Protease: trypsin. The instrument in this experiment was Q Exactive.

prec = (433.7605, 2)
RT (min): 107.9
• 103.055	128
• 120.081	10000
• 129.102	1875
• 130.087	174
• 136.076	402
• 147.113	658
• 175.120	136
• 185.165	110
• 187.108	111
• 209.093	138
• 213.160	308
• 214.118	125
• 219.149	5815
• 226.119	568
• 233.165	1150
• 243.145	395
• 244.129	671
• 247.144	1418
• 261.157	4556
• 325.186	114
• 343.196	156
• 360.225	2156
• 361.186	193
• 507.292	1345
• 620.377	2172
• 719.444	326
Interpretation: FVLFVNK, very high, 99%
Modified residues: none
Formula: C44H67N9O9
Matched intensity: 92%
Cleavages seen: 6 of 6
Observed mass: 865.506 Da
Order not shown by the fragments: none
Peaks accounted for:
mz,ion
120.081,immonium F
219.149,a2
261.157,y2
620.377,y5
360.225,b3
129.102,y1-18
247.144,b2
507.292,b4
244.129,y2-17
147.113,y1
243.145,y2-18
719.444,y6
213.160,int(VL)
361.186,int(FVN)
130.087,y1-17
343.196,y3-17
214.118,int(VN)
185.165,int(VL-28)